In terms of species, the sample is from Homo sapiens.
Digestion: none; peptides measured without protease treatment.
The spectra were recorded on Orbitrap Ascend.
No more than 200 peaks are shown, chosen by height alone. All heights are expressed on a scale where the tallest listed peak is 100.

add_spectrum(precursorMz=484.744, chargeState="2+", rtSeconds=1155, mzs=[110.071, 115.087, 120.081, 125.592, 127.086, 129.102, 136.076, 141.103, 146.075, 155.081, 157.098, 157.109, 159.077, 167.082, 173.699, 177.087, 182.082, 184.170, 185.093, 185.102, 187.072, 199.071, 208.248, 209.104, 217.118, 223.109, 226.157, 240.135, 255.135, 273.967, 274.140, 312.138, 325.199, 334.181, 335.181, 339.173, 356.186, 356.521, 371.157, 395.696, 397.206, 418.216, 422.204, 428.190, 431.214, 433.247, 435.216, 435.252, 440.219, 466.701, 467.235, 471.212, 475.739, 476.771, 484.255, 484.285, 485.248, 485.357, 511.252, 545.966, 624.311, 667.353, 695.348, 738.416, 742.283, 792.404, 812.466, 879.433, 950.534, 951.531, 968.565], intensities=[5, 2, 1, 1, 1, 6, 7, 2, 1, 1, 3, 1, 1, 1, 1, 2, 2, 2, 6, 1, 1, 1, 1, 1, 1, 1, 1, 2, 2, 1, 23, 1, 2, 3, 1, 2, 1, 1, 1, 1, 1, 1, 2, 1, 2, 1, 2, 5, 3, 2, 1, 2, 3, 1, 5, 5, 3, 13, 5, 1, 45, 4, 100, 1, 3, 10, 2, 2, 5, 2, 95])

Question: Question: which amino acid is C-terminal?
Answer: A, alanine.

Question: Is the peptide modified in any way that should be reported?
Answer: None to report.

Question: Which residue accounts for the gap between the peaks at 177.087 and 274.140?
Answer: They sit 97.053 apart, and that matches proline (P) (residue mass 97.053).

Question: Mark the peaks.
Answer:
  177.087 y2+
  274.140 y3+
  325.199 b3+
  624.311 b6+
  695.348 b7+
  792.404 b8+
  879.433 b9+
  440.219 b9++
  159.077 y2-H2O+
  339.173 b7-H2O++
  431.214 b9-H2O++
  141.103 a2+
  667.353 a7+
  475.739 parent-H2O++
  157.098 internal PS-CO
  167.082 internal PS-H2O
  185.093 internal PS
  187.072 internal DA
  371.157 internal PSDA

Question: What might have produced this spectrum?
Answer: APRPSDAPSA (prob. 98%)

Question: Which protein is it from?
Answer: Mitogen-activated protein kinase kinase kinase 6 (MAP3K6, O95382), residues 921 to 930.

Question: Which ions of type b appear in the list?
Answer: b3, b6, b7, b8 and b9.

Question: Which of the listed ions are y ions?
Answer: y2 and y3.